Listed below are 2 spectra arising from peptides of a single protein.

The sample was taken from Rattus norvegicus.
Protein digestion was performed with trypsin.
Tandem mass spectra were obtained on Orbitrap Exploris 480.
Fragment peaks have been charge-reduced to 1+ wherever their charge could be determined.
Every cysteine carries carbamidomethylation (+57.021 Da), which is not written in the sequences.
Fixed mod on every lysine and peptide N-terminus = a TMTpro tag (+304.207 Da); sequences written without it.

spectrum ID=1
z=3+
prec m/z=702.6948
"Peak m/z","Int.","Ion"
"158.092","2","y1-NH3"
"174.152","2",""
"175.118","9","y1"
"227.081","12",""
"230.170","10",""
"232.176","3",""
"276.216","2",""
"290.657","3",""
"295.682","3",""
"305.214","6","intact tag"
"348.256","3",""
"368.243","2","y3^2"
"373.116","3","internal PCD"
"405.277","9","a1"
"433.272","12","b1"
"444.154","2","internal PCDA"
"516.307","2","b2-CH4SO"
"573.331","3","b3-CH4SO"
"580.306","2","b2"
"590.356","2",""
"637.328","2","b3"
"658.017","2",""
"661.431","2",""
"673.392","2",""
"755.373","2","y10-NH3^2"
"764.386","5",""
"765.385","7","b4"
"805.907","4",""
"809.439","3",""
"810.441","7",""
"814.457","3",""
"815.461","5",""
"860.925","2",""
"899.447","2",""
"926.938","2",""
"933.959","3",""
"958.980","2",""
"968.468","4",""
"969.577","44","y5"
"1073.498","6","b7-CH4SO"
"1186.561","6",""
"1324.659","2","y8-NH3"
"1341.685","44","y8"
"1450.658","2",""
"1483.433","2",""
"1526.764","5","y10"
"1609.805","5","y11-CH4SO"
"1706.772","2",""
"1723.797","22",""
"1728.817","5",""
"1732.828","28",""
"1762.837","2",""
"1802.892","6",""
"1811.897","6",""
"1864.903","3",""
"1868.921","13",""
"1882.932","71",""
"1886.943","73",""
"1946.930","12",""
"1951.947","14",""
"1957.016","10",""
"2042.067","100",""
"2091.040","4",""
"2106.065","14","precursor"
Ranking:
1. QM(+15.99)GQPCDAYQKR	secure

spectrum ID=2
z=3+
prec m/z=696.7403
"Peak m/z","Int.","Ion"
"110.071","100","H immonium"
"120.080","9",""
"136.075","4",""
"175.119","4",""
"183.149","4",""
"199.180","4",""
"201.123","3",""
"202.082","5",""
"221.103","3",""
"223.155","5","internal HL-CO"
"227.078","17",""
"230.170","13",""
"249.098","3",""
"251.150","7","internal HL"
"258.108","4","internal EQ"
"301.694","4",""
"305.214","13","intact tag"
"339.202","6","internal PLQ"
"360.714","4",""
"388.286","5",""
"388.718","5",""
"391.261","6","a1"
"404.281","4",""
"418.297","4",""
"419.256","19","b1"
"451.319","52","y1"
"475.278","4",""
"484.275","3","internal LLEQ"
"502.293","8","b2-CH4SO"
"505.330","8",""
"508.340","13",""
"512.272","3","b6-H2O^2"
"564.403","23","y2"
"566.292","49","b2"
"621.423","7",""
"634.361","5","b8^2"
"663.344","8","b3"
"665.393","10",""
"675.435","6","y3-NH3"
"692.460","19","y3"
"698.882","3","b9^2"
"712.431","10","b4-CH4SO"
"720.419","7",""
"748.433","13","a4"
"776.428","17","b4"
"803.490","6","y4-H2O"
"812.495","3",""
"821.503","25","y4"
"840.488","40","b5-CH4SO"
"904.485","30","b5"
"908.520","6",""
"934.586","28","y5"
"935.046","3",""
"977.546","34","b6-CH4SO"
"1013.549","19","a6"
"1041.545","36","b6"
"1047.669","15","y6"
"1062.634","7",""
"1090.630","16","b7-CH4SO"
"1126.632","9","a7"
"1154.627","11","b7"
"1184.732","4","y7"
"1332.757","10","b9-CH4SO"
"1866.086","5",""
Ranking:
1. NM(+15.99)PLQHLLEQIK	secure

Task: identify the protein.
Desmoplakin (Dsp, F1LMV6).